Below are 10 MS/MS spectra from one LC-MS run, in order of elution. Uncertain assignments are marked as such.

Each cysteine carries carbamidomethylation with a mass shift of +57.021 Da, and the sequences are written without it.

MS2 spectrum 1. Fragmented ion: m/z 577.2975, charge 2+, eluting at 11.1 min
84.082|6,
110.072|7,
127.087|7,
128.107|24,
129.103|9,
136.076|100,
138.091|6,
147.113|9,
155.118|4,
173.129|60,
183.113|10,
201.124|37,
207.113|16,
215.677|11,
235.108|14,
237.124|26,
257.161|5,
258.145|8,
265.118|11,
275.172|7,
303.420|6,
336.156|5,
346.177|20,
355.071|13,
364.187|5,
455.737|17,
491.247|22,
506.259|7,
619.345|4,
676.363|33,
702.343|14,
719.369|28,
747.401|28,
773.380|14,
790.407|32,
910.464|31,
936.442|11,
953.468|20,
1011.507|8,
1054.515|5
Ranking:
#1 VTYAGK[+43.0058]SEQK | good
Modifications: carbamylation on K6
Matched intensity: 71%
From protein: Rhamnogalacturonan lyase domain-containing protein (NITINOP_3350, A0A0S4L2P1)
Fragment matches:
mz,ion
84.082,imm(K-NH3)
129.103,y1-H2O
136.076,imm(Y)
147.113,y1
173.129,a2
183.113,b2-H2O
201.124,b2
207.113,int(YA-CO)
235.108,int(YA)
237.124,int(TY-CO)
257.161,y2-H2O
258.145,y2-NH3
265.118,int(TY)
275.172,y2
336.156,int(TYA)
346.177,b3-H2O
364.187,b3
491.247,y4
702.343,y6-NH3
719.369,y6
773.380,y7-NH3
790.407,y7
936.442,y8-NH3
953.468,y8
1054.515,y9

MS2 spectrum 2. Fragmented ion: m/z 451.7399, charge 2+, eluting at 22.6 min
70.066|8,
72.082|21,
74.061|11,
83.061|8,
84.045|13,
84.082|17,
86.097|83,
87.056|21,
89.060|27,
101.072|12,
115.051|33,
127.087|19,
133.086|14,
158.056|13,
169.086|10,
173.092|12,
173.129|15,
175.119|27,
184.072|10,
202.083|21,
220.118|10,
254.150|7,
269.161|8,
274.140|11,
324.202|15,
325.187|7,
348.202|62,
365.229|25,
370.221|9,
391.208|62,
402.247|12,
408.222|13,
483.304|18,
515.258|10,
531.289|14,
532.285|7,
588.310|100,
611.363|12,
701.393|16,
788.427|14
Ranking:
#1 [+43.0058]-ASLGEQVR | good
Modifications: carbamylation on the N-terminus
Matched intensity: 48%
From protein: Putative 2,5-diketo-D-gluconic acid reductase (NITINOP_2687, A0A0S4KYZ1)
Fragment matches:
mz,ion
72.082,imm(V)
84.045,imm(E-H2O)
86.097,imm(L/I)
87.056,a1
101.072,imm(Q)
115.051,b1
175.119,y1
184.072,b2-H2O
202.083,b2
402.247,y3
531.289,y4
588.310,y5
701.393,y6
788.427,y7

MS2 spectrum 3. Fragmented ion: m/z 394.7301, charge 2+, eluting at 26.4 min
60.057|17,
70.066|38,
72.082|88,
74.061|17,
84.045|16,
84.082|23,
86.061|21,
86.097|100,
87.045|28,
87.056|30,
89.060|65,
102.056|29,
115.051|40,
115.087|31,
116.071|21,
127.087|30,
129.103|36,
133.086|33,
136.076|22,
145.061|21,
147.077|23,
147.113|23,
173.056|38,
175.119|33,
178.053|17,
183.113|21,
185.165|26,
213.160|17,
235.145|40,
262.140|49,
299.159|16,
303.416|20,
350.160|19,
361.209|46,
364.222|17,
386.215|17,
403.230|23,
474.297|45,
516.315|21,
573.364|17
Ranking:
#1 [+43.0058]-ATVIVDK | good
Modifications: carbamylation on the N-terminus
Matched intensity: 43%
From protein: Peroxiredoxin (NITINOP_0519, A0A0S4KMA8)
Fragment matches:
mz,ion
72.082,imm(V)
74.061,imm(T)
84.082,imm(K-NH3)
86.097,imm(L/I)
87.056,a1
115.051,b1
129.103,y1-H2O
147.113,y1
262.140,y2
361.209,y3
386.215,prec-NH3++
474.297,y4
573.364,y5

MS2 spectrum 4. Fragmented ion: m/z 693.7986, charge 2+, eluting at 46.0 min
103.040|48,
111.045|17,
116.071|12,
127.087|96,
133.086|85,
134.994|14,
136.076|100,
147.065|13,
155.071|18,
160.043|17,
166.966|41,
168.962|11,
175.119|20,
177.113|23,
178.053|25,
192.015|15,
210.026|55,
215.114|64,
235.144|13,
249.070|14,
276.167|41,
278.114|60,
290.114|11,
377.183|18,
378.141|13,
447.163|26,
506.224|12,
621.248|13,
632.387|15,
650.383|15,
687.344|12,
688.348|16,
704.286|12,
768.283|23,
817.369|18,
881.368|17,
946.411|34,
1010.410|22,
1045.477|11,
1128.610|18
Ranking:
#1 [+43.0058]-AYVEIM[+15.9949]DDDTR | fair
Fragment matches:
mz,ion
136.076,imm(Y)
175.119,y1
276.167,y2
278.114,b2
377.183,b3
506.224,b4
621.248,y5
704.286,y6-CH4SO
768.283,y6
817.369,y7-CH4SO
881.368,b7
946.411,y8-CH4SO
1010.410,y8
1045.477,y9-CH4SO

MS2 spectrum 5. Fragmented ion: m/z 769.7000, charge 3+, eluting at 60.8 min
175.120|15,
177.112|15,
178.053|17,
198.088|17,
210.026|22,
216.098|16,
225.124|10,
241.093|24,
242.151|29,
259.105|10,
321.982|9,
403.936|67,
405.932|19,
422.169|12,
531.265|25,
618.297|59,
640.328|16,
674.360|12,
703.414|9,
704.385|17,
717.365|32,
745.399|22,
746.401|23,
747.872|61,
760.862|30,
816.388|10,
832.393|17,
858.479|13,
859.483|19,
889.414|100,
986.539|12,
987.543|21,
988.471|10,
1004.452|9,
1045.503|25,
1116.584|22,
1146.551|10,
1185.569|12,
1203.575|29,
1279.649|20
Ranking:
#1 LQQSSGGSAMGVGTGVGDVSGNANR with an M+1 precursor | firm
Modifications: none
Matched intensity: 49%
From protein: Uncharacterized protein (NITINOP_2473, A0A0S4KTS7)
Fragment matches:
mz,ion
175.120,y1
198.088,int(QS-H2O)
216.098,int(QS)
225.124,b2-NH3
241.093,int(SGN-H2O)
242.151,b2
259.105,int(SGN)
531.265,y5
618.297,y6
717.365,y7
816.388,b9
832.393,y8
889.414,y9
1004.452,b11
1045.503,y11
1146.551,y12
1185.569,y13-H2O
1203.575,y13

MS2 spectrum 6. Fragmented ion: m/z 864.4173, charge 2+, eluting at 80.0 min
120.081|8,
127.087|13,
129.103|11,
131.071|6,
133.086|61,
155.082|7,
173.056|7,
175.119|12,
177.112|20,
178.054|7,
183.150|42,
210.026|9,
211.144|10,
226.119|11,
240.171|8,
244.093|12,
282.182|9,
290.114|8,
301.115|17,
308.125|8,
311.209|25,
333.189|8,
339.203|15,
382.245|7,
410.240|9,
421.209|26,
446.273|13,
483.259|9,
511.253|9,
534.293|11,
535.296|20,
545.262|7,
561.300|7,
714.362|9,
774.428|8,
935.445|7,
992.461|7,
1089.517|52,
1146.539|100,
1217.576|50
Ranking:
#1 [+43.0058]-EAGPIAGPGGWMDITGR | good
Modifications: carbamylation on the N-terminus
Matched intensity: 63%
From protein: Ammonia monooxygenase, subunit B (amoB, A0A0S4KWM9)
Fragment matches:
mz,ion
127.087,int(GP-CO)
155.082,int(GP)
173.056,b1
175.119,y1
183.150,int(PI-CO)
211.144,int(PI)
226.119,int(AGP)
244.093,b2
282.182,int(PIA)
301.115,b3
333.189,y3
339.203,int(AGPI)
446.273,y4
483.259,a5
511.253,b5
545.262,y10++
561.300,y5
714.362,y14++
935.445,y8
992.461,y9
1089.517,y10
1146.539,y11
1217.576,y12

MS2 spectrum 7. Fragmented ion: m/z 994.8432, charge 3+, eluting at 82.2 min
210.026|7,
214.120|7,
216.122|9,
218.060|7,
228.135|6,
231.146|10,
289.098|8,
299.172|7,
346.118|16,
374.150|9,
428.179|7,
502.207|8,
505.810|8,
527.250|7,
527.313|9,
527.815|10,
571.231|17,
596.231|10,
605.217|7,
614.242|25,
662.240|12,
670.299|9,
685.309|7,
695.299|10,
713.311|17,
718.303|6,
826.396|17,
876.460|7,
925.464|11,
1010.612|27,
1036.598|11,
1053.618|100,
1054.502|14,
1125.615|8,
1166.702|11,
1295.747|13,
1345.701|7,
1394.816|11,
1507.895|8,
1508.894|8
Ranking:
#1 VIDVEHELTTAETVVGYGPIAPGDLVMR with an M+1 precursor | tentative
Fragment matches:
mz,ion
1125.615,y11
1345.701,y13

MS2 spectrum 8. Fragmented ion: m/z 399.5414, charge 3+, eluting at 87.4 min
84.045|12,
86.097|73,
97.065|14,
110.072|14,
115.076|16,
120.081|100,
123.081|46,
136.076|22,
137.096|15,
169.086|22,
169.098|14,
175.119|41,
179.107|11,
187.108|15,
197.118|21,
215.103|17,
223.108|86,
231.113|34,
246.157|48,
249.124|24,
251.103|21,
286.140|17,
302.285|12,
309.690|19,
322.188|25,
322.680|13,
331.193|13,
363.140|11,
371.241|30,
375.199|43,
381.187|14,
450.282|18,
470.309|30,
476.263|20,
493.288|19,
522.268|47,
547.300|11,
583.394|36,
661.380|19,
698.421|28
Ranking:
#1 SYLGDPAK[+43.0058]FR | good
Modifications: carbamylation on K8
Matched intensity: 45%
Fragment matches:
mz,ion
86.097,imm(L/I)
120.081,imm(F)
136.076,imm(Y)
169.098,int(PA)
175.119,y1
223.108,a2
251.103,b2
286.140,int(LGD)
322.188,y2
322.680,y5-NH3++
331.193,y5++
476.263,y3-NH3
493.288,y3
547.300,y4-NH3
661.380,y5

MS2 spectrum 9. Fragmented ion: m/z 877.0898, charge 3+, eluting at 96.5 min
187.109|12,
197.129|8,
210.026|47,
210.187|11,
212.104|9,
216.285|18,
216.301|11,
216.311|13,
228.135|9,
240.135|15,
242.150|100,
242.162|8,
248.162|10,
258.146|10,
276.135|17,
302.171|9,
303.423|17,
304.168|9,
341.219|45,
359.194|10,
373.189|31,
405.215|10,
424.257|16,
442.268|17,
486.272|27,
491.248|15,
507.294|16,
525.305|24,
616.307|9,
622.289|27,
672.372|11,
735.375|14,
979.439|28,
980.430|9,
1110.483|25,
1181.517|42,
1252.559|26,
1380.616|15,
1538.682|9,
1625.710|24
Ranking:
#1 [+43.0058]-VVVTTFQSVSGTGAAAMDELMDQTK | good
Modifications: carbamylation on the N-terminus
Matched intensity: 63%
From protein: Aspartate-semialdehyde dehydrogenase (asd, A0A0S4KP53)
Fragment matches:
mz,ion
187.109,int(SV)
242.150,b2
248.162,y2
276.135,int(FQ)
302.171,int(VTT)
341.219,b3
359.194,y3-NH3
424.257,b4-H2O
442.268,b4
491.248,y4
525.305,b5-H2O
622.289,y5
672.372,b6-H2O
735.375,y6
979.439,y8
1110.483,y9
1181.517,y10
1252.559,y11
1380.616,y13
1538.682,y15
1625.710,y16

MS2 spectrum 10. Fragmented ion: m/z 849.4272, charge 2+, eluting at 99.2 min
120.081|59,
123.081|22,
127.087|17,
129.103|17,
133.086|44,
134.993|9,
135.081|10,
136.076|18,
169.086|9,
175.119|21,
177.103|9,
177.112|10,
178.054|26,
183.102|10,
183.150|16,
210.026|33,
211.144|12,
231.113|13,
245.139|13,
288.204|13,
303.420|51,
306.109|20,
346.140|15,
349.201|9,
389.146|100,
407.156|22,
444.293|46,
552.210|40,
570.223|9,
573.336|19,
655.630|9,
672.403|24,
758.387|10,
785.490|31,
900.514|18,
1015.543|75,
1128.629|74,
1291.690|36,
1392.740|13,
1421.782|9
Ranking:
#1 [+43.0058]-DFTYIDDIVEGVIR | fair
Fragment matches:
mz,ion
120.081,imm(F)
136.076,imm(Y)
175.119,y1
288.204,y2
306.109,b2
389.146,b3-H2O
407.156,b3
444.293,y4
552.210,b4-H2O
570.223,b4
573.336,y5
672.403,y6
785.490,y7
900.514,y8
1015.543,y9
1128.629,y10
1291.690,y11
1392.740,y12

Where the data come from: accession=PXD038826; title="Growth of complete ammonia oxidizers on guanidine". Sample organism: Candidatus Nitrospira inopinata. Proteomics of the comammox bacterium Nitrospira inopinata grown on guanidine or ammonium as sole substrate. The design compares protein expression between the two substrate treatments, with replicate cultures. Protein digestion was performed with trypsin. Run on Q Exactive HF, fragmented with HCD.